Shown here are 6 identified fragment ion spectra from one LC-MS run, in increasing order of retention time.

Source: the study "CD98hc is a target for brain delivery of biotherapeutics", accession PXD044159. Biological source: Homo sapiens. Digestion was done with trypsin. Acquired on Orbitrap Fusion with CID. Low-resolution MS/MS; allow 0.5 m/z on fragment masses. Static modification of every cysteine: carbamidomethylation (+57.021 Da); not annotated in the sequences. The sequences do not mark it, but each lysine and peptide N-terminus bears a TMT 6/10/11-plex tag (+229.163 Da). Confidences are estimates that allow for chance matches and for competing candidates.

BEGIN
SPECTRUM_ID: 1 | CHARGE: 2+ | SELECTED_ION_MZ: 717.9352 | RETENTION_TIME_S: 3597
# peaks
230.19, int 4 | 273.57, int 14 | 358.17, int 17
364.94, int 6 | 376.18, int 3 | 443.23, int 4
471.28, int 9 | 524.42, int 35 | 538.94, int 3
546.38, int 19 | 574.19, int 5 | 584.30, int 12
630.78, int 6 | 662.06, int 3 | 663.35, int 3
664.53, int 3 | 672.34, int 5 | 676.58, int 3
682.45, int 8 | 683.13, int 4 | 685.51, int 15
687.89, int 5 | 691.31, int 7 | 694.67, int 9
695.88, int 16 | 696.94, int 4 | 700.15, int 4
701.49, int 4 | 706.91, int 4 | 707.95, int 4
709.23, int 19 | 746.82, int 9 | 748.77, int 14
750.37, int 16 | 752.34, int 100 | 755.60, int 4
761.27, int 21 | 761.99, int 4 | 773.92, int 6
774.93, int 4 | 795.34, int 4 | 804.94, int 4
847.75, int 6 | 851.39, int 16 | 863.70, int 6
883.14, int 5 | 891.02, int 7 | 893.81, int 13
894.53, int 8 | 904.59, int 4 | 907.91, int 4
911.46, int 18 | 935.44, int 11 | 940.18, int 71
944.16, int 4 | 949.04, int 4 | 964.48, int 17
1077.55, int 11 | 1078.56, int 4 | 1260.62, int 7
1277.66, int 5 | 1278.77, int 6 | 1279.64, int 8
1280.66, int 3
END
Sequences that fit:
#1 QLLTPEHVLR [confident, 99%]
Identified fragments:
358.17  b1
443.23  a2
471.28  b2
524.42  y4
584.30  b3
685.51  b4
750.37  y6
851.39  y7
894.53  b6-NH3
911.46  b6
964.48  y8
1077.55  y9
1078.56  y9+i
1260.62  b9

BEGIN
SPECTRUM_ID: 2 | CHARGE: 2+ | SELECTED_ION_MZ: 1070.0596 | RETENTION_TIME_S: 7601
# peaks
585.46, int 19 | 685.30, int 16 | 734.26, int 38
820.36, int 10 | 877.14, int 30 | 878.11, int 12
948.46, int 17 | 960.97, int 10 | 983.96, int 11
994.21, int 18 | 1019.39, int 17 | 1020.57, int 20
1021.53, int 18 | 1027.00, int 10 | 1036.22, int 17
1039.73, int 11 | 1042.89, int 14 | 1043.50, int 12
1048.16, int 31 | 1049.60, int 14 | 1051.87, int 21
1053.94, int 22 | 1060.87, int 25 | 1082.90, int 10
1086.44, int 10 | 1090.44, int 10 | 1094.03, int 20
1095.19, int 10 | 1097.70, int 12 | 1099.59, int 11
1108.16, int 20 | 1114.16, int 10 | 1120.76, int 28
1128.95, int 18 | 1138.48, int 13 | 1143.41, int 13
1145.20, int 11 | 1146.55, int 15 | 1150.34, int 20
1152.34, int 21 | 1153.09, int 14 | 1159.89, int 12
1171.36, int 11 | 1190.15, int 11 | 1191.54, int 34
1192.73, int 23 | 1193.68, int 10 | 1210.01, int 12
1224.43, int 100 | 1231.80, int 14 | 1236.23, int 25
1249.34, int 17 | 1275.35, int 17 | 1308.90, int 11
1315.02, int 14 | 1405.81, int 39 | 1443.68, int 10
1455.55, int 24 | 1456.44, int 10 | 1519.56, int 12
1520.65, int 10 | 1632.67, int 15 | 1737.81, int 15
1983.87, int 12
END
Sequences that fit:
#1 GDCGDTLAATQSLLMK [confident, 99%]
Identified fragments:
734.26  b5
820.36  y5
948.46  y6 or b7
1019.39  b8
1049.60  y7
1060.87  parent-H2O^2
1090.44  b9
1120.76  y8
1191.54  y9 or b10
1405.81  y11
1519.56  b13
1632.67  b14
1737.81  y14

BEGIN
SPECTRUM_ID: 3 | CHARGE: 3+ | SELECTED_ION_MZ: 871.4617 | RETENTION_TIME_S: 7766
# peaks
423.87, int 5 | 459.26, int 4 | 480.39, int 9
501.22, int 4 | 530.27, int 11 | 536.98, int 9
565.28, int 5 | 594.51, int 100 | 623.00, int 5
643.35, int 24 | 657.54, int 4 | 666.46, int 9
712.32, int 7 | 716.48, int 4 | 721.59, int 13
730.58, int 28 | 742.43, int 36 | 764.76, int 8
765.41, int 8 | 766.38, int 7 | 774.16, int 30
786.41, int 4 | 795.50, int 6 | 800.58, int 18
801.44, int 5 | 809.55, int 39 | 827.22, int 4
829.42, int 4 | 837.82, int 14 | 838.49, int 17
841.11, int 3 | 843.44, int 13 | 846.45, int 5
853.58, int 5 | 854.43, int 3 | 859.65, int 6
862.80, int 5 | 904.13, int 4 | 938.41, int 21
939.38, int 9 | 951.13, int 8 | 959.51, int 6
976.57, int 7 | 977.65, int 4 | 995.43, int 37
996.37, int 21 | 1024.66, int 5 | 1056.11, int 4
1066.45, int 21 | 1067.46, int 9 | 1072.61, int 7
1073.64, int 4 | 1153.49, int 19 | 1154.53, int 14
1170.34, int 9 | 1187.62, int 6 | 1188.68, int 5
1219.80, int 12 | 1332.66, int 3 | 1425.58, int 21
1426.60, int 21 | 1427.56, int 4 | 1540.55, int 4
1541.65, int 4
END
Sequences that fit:
#1 RDVVFLIDGSQSAGPEFQYVR [confident, 99%]
Identified fragments:
423.87  b5^2
480.39  b6^2
501.22  b2
536.98  b7^2
565.28  y4
594.51  b8^2
623.00  b9^2
666.46  b10^2
712.32  y5
721.59  b11-H2O^2
730.58  b11^2
774.16  b12^2
800.58  b13-H2O^2
809.55  b13^2
837.82  b14^2
846.45  b5
938.41  y7
939.38  y7+i
951.13  b16^2
959.51  b6
995.43  y8
996.37  y8+i
1024.66  b17^2
1066.45  y9
1067.46  y9+i
1072.61  b7
1073.64  b7+i
1153.49  y10
1154.53  y10+i
1170.34  b19^2
1187.62  b8
1188.68  b8+i
1219.80  b20^2
1425.58  y13
1426.60  y13+i
1540.55  y14
1541.65  y14+i

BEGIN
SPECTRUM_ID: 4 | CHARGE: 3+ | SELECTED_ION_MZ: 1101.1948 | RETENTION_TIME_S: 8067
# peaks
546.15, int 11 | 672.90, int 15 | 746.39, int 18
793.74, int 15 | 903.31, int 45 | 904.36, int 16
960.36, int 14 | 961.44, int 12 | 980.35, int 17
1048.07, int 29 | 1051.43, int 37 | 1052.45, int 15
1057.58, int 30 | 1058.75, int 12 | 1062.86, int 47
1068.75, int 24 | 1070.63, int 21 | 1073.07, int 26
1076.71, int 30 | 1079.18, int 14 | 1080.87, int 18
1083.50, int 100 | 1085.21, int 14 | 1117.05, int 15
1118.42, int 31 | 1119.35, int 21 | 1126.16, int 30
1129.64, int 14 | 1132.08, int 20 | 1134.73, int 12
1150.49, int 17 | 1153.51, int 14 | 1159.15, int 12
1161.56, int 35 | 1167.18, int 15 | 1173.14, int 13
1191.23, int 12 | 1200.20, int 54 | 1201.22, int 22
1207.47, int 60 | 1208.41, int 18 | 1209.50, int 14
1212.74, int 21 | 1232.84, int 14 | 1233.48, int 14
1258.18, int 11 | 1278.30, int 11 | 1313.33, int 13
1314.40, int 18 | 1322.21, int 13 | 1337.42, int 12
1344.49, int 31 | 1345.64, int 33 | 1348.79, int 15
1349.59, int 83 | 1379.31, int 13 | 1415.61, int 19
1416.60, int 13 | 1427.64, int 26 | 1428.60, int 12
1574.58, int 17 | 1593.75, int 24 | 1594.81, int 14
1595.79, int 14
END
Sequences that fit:
#1 GGICNGDGGTPLVCEGLAHGVASFSLGPCGR [fairly confident, 90%]
Identified fragments:
546.15  y5
672.90  y13^2
746.39  y7
903.31  b7
904.36  b7+i
960.36  b8
980.35  y9
1048.07  b19^2
1051.43  y10
1052.45  y10+i
1076.71  b20^2
1083.50  y21-H2O^2
1117.05  b21-H2O^2
1118.42  b10
1119.35  b10+i
1126.16  b21^2
1150.49  y11
1161.56  b22^2
1200.20  y24^2
1207.47  y12
1208.41  y12+i
1322.21  b25^2
1344.49  y13
1345.64  y13+i
1415.61  y14
1416.60  y14+i
1427.64  b13
1428.60  b13+i

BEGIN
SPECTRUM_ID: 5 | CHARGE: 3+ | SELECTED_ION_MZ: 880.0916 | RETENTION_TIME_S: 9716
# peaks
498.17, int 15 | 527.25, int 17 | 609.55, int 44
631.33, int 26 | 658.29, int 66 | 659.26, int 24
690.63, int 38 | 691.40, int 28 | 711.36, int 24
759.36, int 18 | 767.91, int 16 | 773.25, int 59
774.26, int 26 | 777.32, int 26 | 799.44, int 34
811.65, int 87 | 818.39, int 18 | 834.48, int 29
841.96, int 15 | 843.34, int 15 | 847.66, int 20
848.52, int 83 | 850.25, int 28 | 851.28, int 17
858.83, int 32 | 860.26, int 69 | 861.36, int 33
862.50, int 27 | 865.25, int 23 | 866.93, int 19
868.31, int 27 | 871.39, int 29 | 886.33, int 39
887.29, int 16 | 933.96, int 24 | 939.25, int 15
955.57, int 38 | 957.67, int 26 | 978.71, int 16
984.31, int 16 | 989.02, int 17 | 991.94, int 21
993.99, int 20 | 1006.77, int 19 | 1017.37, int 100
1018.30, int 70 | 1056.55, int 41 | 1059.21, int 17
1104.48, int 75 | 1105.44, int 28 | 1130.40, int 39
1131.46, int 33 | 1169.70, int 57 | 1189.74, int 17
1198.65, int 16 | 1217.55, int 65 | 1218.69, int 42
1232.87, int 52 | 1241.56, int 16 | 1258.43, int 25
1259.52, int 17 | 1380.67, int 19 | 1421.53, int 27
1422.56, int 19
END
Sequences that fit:
#1 APEYSTPEIYQIMLDCWHR [confident, 99%]
Identified fragments:
498.17  y3
527.25  b3
609.55  b9^2
658.29  y4
659.26  y4+i
690.63  b10^2
711.36  y10^2
767.91  y11^2
773.25  y5
774.26  y5+i
777.32  b5
811.65  b12^2
868.31  y6-H2O
886.33  y6
887.29  y6+i
933.96  b14^2
1017.37  y7
1018.30  y7+i
1056.55  y16^2
1104.48  b8
1105.44  b8+i
1130.40  y8
1131.46  y8+i
1169.70  y18^2
1217.55  b9
1218.69  b9+i
1232.87  b18^2
1258.43  y9
1259.52  y9+i
1380.67  b10
1421.53  y10
1422.56  y10+i

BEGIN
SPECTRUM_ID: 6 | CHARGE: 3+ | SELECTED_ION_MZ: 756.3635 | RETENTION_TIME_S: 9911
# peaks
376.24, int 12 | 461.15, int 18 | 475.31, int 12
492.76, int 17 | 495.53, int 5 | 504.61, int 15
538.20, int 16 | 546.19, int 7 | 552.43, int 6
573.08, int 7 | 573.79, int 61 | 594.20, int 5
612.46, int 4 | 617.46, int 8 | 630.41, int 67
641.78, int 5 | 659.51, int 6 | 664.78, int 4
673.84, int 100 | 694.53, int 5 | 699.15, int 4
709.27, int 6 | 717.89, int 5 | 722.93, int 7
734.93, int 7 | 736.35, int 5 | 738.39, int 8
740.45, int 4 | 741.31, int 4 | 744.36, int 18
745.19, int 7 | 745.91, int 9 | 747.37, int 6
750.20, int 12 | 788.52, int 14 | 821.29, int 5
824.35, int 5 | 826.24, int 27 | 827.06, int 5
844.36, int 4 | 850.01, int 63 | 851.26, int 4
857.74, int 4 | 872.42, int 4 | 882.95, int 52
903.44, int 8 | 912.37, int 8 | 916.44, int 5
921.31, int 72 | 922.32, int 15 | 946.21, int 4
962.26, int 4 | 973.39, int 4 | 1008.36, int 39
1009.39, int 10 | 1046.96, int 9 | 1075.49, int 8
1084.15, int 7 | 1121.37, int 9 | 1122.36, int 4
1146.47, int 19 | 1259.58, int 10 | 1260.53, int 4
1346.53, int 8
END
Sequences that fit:
#1 FEVFCYALSPDDGTNFR [confident, 99%]
Identified fragments:
461.15  y8^2
504.61  y9^2
538.20  b6^2
573.79  b7^2
594.20  y5
630.41  b8^2
664.78  b9-H2O^2
673.84  b9^2
709.27  y6
824.35  y7
912.37  b5
916.44  b14^2
921.31  y8
922.32  y8+i
973.39  b15^2
1008.36  y9
1009.39  y9+i
1046.96  b16^2
1075.49  b6
1121.37  y10
1122.36  y10+i
1146.47  b7
1259.58  b8
1260.53  b8+i
1346.53  b9